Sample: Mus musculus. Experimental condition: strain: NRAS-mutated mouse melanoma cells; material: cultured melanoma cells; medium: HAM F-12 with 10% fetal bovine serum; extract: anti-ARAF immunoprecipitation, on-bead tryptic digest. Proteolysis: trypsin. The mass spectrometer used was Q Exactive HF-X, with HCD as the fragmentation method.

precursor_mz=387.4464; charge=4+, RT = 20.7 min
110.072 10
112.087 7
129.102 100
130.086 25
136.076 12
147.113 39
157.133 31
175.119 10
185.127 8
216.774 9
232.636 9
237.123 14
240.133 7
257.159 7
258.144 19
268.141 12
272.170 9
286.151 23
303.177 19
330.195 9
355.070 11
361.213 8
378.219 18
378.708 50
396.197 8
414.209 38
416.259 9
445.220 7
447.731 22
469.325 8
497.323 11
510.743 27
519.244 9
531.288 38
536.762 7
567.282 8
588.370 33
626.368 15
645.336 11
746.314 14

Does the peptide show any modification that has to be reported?
No, none to report.

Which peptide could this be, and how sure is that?
REQLMREEAEQK
Estimated probability: 99%

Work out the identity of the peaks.
  147.113 y1
  445.220 y7(2+)
  510.743 y8(2+)
  567.282 y9(2+)
  286.151 b2
  414.209 b3
  536.762 b8(2+)
  129.102 y1-H2O
  130.086 y1-NH3
  257.159 y2-H2O
  258.144 y2-NH3
  268.141 b2-H2O
  396.197 b3-H2O
  112.087 immonium R-NH3

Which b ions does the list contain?
b2, b3 and b8.

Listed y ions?
y1, y7, y8 and y9.

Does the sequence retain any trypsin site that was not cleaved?
It contains 2, located after R1 and R6.

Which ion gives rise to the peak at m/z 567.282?
mz=567.282; ion=y9(2+); description=the last 9 residues (LMREEAEQK), charge 2+